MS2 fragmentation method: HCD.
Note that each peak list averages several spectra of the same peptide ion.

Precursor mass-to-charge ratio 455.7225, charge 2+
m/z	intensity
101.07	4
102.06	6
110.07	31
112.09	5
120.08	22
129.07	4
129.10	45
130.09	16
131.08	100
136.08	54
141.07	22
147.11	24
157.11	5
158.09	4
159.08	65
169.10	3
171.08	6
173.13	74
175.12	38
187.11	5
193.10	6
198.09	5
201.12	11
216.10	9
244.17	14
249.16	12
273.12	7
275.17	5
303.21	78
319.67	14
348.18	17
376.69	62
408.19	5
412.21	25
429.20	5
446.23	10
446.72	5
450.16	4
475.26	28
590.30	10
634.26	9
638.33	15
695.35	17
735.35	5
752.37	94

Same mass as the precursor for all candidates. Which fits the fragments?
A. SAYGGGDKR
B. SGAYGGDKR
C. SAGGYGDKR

Answer: C

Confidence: firm, 99%
Ion assignments: 175.12 [y1], 303.21 [y2], 475.26 [y4], 638.33 [y5], 319.67 [y5^2], 695.35 [y6], 348.18 [y6^2], 752.37 [y7], 376.69 [y7^2], 412.21 [y8^2], 159.08 [b2], 216.10 [b3], 273.12 [b4], 157.11 [y1-18], 158.09 [y1-17], 735.35 [y7-17], 141.07 [b2-18], 198.09 [b3-18], 131.08 [a2], 446.72 [p-18^2], 101.07 [int(AG-28)], 129.07 [int(AG)], 112.09 [Imm-R-17], 136.08 [Imm-Y]